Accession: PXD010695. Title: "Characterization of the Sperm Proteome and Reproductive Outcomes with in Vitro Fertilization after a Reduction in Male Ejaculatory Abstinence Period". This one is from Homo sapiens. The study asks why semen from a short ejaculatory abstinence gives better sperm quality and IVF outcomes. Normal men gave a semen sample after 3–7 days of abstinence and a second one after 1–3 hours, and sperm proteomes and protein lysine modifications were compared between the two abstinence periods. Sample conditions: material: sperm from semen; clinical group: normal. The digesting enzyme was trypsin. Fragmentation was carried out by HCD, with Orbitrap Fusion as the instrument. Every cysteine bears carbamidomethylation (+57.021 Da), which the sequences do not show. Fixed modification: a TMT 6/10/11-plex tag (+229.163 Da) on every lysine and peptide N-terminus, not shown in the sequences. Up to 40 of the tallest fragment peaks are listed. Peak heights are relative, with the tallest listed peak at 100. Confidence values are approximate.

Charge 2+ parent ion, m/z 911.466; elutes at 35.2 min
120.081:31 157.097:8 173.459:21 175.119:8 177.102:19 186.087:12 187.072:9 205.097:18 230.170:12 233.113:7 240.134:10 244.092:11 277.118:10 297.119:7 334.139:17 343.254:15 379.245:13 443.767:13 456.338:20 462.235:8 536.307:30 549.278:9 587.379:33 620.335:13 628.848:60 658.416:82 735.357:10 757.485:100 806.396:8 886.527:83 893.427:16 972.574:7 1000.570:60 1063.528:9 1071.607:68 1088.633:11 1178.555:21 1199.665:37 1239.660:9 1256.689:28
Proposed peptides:
#1 LLMAVENAQGFEGVD [high, 99%]
Mods: only the fixed ones; Formula: C77[13C]4H129N18[15N]O26S; Calculated mass: 1820.9181 Da; Bond coverage: 11 of 14; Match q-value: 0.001; Organism: Homo sapiens; Precursor neutral mass: 1820.917 Da; Stretches of unproven order: F11-G13, V14-D15
Peak identities: 233.113 y2; 343.254 b1; 456.338 b2; 587.379 b3; 658.416 b4; 757.485 b5; 886.527 b6; 1000.570 b7; 1071.607 b8; 1199.665 b9; 1256.689 b10; 1239.660 b10-NH3; 972.574 a7; 157.097 internal-GV; 177.102 internal-GF-CO; 186.087 internal-NA; 187.072 internal-EG; 205.097 internal-GF; 244.092 internal-EN; 277.118 internal-FE; 334.139 internal-GFE; 120.081 immonium F; 230.170 whole tag